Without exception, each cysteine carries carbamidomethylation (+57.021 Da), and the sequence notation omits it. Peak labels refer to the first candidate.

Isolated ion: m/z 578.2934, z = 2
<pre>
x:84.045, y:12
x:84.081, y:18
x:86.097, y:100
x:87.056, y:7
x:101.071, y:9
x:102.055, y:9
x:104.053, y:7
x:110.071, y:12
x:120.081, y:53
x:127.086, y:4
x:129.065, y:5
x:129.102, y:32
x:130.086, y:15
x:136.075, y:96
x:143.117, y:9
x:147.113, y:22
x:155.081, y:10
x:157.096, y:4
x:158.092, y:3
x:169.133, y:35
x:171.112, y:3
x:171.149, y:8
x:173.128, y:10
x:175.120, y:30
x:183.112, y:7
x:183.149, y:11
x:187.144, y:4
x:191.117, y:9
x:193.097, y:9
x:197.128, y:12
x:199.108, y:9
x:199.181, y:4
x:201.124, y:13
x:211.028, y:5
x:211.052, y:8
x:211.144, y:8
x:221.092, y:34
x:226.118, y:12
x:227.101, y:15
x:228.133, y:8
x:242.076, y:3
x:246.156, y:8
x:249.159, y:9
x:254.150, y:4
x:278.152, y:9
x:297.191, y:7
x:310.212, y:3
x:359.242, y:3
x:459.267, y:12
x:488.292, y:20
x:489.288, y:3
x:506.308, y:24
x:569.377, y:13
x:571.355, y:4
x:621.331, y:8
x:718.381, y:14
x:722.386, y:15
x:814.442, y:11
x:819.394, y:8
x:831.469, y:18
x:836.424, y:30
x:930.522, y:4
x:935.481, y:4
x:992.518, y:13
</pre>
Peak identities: 175.120: y1 +R, 246.156: y2 +A, 359.242: y3 +I, 506.308: y4 +F, 621.331: y5 +D, 722.386: y6 +T, 836.424: y7 +N, 935.481: y8 +V, 992.518: y9 +G, 221.092: b2 +YG, 158.092: y1-17, 488.292: y4-18, 489.288: y4-17, 819.394: y7-17, 193.097: a2, 129.102: internal GV-28, 157.096: internal GV, 86.097: imm L/I, 87.056: imm N, 120.081: imm F, 136.075: imm Y
Peptide candidates:
1) YGVNTDFIAR | firm
Modified residues: none | Formula: C52H78N14O16 | Precursor error: +0.2 ppm | Matched intensity: 54% | Measured neutral mass: 1154.572 Da | Residues the ladder does not order: none

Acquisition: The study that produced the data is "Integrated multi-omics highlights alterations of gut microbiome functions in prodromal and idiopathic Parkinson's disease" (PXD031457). Fecal proteins reduced (DTT), alkylated (iodoacetamide), SP3 bead clean-up, trypsin digestion, two peptide elution fractions; nanoLC on Acclaim PepMap C18 coupled via TriVersa NanoMate to Q Exactive HF, full MS 350-1550 m/z at 120,000 resolution, label-free. Proteolysis was carried out with trypsin. Source instrument: Q Exactive HF.